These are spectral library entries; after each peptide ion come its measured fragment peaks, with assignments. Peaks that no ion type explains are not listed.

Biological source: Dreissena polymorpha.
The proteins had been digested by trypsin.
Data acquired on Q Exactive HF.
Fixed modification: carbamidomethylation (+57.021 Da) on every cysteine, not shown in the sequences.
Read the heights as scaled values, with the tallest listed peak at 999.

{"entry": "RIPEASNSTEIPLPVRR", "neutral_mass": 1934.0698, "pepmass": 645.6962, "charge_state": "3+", "peakList": [[157.109, 92, "y1-H2O"], [175.119, 930, "y1"], [183.150, 286, "internal IP-CO"], [197.128, 89, "internal PV"], [211.145, 220, "internal IP"], [240.134, 135, "b4-NH3(2+)"], [264.174, 120, "y4(2+)"], [369.244, 428, "y6(2+)"], [419.214, 138, "b8-H2O(2+)"], [425.785, 698, "y7(2+)"], [496.286, 87, "b4"], [510.314, 91, "y4-NH3"], [527.340, 381, "y4"], [534.257, 111, "b10-H2O(2+)"], [563.366, 122, "internal PLPVR"], [567.324, 134, "b5"], [640.025, 321, "precursor-NH3(3+)"], [654.353, 117, "b6"], [720.454, 605, "y6-NH3"], [737.480, 727, "y6"], [768.397, 84, "b7"], [833.438, 125, "y15(2+)"], [837.422, 106, "b8-H2O"], [890.004, 101, "y16(2+)"], [938.486, 81, "b9-H2O"], [956.487, 92, "b9"], [1057.532, 300, "a10"], [1085.522, 999, "b10"], [1198.595, 125, "b11"]]}
Probability: 0.99

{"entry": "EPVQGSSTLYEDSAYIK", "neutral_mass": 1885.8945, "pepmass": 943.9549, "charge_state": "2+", "peakList": [[130.086, 177, "y1-NH3"], [136.076, 557, "imm(Y)"], [147.112, 381, "y1"], [199.108, 420, "a2"], [209.092, 474, "b2-H2O"], [227.102, 131, "b2"], [228.134, 486, "internal VQ"], [260.196, 407, "y2"], [293.114, 107, "internal YE"], [308.160, 173, "b3-H2O"], [325.186, 575, "internal PVQ"], [423.258, 391, "y3"], [436.217, 465, "b4-H2O"], [493.240, 545, "b5-H2O"], [580.271, 306, "b6-H2O"], [581.337, 569, "y5"], [696.358, 382, "y6"], [825.400, 485, "y7"], [988.466, 851, "y8"], [1101.540, 386, "y9"], [1202.597, 324, "y10"], [1289.635, 624, "y11"], [1376.662, 365, "y12"], [1433.673, 999, "y13"], [1544.703, 329, "y14-NH3"], [1660.787, 138, "y15"]]}
Probability: 0.99